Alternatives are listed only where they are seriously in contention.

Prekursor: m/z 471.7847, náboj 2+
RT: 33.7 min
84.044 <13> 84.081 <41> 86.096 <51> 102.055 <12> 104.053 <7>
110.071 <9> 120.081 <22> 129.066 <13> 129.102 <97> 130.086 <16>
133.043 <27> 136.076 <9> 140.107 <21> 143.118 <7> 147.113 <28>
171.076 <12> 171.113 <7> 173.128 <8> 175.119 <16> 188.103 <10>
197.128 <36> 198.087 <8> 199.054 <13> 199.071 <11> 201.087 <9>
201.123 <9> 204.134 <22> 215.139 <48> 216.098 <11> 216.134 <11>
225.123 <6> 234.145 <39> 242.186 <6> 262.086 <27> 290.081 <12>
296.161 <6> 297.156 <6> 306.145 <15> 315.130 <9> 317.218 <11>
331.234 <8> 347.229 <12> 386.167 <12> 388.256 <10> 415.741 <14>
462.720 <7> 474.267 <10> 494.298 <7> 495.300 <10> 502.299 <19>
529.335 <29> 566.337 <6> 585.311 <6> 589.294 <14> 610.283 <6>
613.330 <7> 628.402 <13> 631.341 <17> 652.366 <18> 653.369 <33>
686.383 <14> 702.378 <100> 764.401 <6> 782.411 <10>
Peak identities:
84.081  immonium K-NH3
129.102  y1-H2O
130.086  y1-NH3
147.113  y1
188.103  a2
198.087  b2-H2O
199.071  b2-NH3
216.098  b2
297.156  b3-H2O
331.234  y2
529.335  y4
628.402  y5
Ranked matches: {"NTVVPTK[Propionyl]K": "40%"}
Observed mass: 941.555 Da

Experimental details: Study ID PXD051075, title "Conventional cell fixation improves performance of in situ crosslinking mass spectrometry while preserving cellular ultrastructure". Organisms in this study: Escherichia coli and Homo sapiens. Sample details: strain: A549; material: cells; treatment: 4% formaldehyde fixation; dose: 1 mM labeling reagent; time: 30 min labeling; medium: Ham's F-12K with 10% FBS. Proteolysis: trypsin. Fragment spectra were generated by HCD and measured on Orbitrap Eclipse.